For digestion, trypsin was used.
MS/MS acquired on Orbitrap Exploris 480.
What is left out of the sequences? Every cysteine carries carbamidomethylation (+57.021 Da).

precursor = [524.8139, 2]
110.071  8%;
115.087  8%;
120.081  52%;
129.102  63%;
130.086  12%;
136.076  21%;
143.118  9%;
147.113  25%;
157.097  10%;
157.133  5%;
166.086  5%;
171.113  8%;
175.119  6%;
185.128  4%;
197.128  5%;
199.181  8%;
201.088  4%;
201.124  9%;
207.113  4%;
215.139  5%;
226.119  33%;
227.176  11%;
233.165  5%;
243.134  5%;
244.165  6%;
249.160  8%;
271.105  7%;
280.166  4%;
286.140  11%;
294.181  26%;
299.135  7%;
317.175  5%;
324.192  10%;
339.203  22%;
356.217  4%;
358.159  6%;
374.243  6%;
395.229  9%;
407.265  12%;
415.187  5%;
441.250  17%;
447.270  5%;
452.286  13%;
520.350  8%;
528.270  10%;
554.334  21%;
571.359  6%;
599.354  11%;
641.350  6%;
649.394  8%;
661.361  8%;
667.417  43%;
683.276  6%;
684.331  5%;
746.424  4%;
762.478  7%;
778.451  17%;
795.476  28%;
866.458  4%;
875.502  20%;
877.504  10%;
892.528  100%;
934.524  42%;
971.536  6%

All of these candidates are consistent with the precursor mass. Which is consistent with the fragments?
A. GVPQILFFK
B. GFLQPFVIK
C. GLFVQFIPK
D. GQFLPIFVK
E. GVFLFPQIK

A, GVPQILFFK.

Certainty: 99%
Fragment matches: 120.081: immonium F, 129.102: a2, 130.086: y1-NH3, 147.113: y1, 157.097: b2, 197.128: internal VP, 199.181: internal IL-CO, 226.119: internal PQ, 227.176: internal IL, 294.181: y2, 339.203: internal PQI, 374.243: internal ILF, 441.250: y3, 452.286: internal PQIL, 554.334: y4, 599.354: internal PQILF, 667.417: y5, 746.424: internal PQILFF, 778.451: y6-NH3, 795.476: y6, 875.502: y7-NH3, 892.528: y7